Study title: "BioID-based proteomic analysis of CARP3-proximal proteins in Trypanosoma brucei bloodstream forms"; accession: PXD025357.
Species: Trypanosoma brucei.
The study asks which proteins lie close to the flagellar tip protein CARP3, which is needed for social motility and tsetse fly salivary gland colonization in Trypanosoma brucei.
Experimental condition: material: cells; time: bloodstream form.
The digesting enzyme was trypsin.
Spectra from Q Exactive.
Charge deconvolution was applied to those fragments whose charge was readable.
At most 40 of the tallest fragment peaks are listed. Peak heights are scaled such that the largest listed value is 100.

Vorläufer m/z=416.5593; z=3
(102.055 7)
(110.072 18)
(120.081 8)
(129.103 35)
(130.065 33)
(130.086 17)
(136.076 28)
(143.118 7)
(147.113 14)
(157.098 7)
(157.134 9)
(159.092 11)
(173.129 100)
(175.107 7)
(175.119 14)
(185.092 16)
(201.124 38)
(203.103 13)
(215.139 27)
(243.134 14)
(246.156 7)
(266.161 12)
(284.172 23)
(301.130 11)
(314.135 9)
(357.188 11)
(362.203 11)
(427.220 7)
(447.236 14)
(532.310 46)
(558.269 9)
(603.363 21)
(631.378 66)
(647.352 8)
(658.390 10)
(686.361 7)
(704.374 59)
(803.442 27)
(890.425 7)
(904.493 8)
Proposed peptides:
1. IETTVGSLYHK, probability 99%
PTMs: none
Error: +0.3 ppm
Backbone bonds with an ion: 8 of 10
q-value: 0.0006
Species: Trypanosoma brucei
Neutral mass: 1246.656 Da
Peaks accounted for: imm E at 102.06 | imm H at 110.07 | y(1)-H2O at 129.10 | y(1)-NH3 at 130.09 | imm Y at 136.08 | y(1) at 147.11 | a(2) at 215.14 | b(2) at 243.13 | y(2)-H2O at 266.16 | y(2) at 284.17 | b(4)-H2O at 427.22 | y(3) at 447.24 | y(5) at 647.35 | y(6)-H2O at 686.36 | y(6) at 704.37 | y(7) at 803.44 | y(8) at 904.49